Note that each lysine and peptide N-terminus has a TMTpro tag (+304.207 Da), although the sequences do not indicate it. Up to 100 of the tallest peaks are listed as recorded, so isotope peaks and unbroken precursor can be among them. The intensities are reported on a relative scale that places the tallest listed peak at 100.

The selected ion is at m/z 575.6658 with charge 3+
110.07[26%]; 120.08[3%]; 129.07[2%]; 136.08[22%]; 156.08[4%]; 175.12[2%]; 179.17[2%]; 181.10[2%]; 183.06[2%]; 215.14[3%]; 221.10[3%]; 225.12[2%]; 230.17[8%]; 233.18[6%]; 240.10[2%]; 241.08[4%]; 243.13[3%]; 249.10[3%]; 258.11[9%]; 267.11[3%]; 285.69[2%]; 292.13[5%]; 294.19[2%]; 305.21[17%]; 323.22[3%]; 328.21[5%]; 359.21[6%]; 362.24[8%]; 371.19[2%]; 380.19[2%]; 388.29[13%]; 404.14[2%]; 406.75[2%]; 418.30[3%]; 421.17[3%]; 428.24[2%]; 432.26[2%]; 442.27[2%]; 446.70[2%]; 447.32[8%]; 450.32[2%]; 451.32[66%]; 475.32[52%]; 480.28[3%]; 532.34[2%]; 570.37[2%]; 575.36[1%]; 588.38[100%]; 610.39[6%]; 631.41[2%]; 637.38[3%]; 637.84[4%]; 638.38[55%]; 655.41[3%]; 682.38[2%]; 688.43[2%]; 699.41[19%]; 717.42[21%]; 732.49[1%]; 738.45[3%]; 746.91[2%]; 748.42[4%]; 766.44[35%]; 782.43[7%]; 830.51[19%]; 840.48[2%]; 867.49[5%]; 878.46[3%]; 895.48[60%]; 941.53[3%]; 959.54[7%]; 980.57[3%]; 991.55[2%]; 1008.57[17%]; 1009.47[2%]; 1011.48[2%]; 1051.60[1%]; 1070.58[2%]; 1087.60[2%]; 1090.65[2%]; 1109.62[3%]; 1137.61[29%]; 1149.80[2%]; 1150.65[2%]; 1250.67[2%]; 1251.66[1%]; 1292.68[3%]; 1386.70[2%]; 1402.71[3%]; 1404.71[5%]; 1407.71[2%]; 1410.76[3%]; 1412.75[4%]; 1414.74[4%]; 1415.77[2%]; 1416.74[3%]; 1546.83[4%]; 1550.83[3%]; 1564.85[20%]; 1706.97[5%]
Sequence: GLYQELEHK
Assignment confidence: 0.99
Close rivals: none in contention
Mods: only the fixed ones; Monoisotopic mass: 1723.9754 Da; Error: +0.1 ppm; Intensity explained: 78%; Backbone bonds with an ion: 8 of 8; Source protein: Inactive ADP-ribosyltransferase ARH2 (Adprhl1, Q8BGK2); Residues: 327-335; Protein's organism: Mus musculus
Identified fragments: y2 at 588.38, y1 at 451.32, b5 at 895.48, b3 at 638.38, b2 at 475.32, b4 at 766.44, b7 at 1137.61, immonium H at 110.07, immonium Y at 136.08, y3 at 717.42, y4 at 830.51, y3-H2O at 699.41, b6 at 1008.57, whole tag at 305.21, internal-QE at 258.11, a2 at 447.32, b1 at 362.24, y5 at 959.54, y3++ at 359.21, a3 at 610.39, a5 at 867.49, internal-YQ at 292.13, b8++ at 637.84, internal-EH-H2O at 249.10, internal-EH at 267.11, a7 at 1109.62, internal-EL at 243.13, y5-H2O at 941.53, b5-NH3 at 878.46, a4 at 738.45, y5++ at 480.28, internal-YQE at 421.17, a6 at 980.57, internal-EL-CO at 215.14, y6 at 1087.60, b6-NH3 at 991.55, y7 at 1250.67, y2-H2O at 570.37, internal-EL-H2O at 225.12, internal-QEL at 371.19, internal-LEH at 380.19, y6-NH3 at 1070.58, internal-QE-H2O at 240.10, y4-H2O++ at 406.75, y8++ at 682.38

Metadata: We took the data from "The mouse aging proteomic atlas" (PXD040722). The sample comes from Mus musculus. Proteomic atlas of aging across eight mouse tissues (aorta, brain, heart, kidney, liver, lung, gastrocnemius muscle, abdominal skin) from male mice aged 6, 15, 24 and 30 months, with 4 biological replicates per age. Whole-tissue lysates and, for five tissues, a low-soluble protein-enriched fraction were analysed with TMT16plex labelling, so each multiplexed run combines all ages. Sample conditions: strain: C57BL/6J; genotype: wild type; mixed in run: ages 6, 15, 24 and 30 months. The protease here was trypsin. The experiment used Orbitrap Fusion Lumos as its mass spectrometer.